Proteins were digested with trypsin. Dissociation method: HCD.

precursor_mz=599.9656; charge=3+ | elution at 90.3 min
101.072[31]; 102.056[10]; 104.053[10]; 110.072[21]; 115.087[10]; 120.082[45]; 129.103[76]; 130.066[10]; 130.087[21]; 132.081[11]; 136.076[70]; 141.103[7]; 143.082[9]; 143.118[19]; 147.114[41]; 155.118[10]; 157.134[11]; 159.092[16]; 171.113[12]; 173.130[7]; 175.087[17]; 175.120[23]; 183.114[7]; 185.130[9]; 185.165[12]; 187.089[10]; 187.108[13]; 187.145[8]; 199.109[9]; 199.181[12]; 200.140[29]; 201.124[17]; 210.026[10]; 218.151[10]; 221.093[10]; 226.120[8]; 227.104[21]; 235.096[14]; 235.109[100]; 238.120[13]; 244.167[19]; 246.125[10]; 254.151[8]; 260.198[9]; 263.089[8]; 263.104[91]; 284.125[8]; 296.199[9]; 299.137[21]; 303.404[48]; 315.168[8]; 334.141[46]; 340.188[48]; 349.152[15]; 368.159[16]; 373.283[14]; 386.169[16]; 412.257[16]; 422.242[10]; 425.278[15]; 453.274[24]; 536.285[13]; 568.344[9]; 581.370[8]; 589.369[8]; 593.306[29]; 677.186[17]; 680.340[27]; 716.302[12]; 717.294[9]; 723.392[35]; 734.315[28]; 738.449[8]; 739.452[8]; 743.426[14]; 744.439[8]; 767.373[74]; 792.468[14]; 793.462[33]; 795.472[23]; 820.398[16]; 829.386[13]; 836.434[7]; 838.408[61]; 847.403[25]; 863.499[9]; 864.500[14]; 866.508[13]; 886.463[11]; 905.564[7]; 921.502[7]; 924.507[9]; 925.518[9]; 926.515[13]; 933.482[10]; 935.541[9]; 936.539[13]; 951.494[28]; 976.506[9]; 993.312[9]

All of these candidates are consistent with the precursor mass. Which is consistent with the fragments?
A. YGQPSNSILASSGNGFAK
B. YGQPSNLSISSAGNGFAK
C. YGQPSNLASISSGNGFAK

A, YGQPSNSILASSGNGFAK. Ion types: b and y; matched: 14 for A, 11 for B and 10 for C.

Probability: 0.99
Annotation: 129.103 y1-H2O, 767.373 y8, 136.076 Imm-Y, 838.408 y9, 120.082 Imm-F, 147.114 y1, 101.072 Imm-Q, 593.306 y6, 200.140 y2-H2O, 951.494 y10, 734.315 b7, 680.340 y7, 847.403 b8, 130.087 y1-NH3, 299.137 internal PSN, 201.124 y2-NH3, 820.398 y9-H2O, 386.169 internal PSNS, 349.152 b3, 536.285 y5, 829.386 b8-H2O, 716.302 b7-H2O, 422.242 y4, 221.093 b2, 218.151 y2, 933.482 y10-H2O, 717.294 b7-NH3, 315.168 internal NSI, 183.114 y3 2+